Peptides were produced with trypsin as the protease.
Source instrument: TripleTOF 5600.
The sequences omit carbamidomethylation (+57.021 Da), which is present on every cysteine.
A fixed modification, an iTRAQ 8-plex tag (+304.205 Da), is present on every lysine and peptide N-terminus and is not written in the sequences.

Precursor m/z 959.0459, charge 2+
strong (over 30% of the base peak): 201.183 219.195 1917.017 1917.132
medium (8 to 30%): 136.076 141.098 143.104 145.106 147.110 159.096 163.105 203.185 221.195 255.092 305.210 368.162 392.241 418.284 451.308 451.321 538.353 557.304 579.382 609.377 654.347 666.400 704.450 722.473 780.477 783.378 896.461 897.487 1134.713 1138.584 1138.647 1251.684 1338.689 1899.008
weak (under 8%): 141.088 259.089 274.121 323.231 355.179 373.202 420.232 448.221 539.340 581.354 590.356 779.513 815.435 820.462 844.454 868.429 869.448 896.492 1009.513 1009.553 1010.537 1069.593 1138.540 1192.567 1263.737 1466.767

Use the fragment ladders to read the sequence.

The precursor ion (m/z 959.0459, charge 2+) has a neutral mass of 1916.077 Da.

With water plus a proton (19.018) as the starting point, the y ladder from the C-terminus reads:
y1 451.321: +432.303 = K(+304.21)
y2 579.382: +128.061 = Q
y3 666.400: +87.018 = S
y? 1134.713: +468.313 = an unresolved gap
y? 1263.737: +129.024 = E
Final y -> MH+: 653.35 = a gap that could be W + Y, after taking off the terminal +304.21

b series, read from the N-terminus, starting from a proton (1.007):
b1 392.241: +391.234 = S with the terminal +304.21
b3 654.347: +262.106 = a gap that could be D + F
b4 783.378: +129.031 = E
b5 896.461: +113.083 = L/I
b6 1009.553: +113.092 = L/I
b7 1138.584: +129.031 = E
b8 1251.684: +113.100 = L/I
b10 1466.767: +215.083 = a gap that could be N + T, or Q + S
Step from the final b ion to the whole peptide (MH+ - H2O): 432.31 = K(+304.21)

The steps fix S<262.106>ELLELSQK, where a mass stands for residues that they leave open. Each L may be isoleucine.

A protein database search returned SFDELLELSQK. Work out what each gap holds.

262.106: FD, 262.095 by calculation
Whole peptide: calculated 1916.072 Da, measured 1916.077.

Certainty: near certain, 99%
Annotation:
305.210  whole tag
392.241  b1
451.321  y1
579.382  y2
654.347  b3
666.400  y3
783.378  b4
896.461  b5
1009.553  b6
1134.713  y7
1138.584  b7
1251.684  b8
1263.737  y8
1338.689  b9
1466.767  b10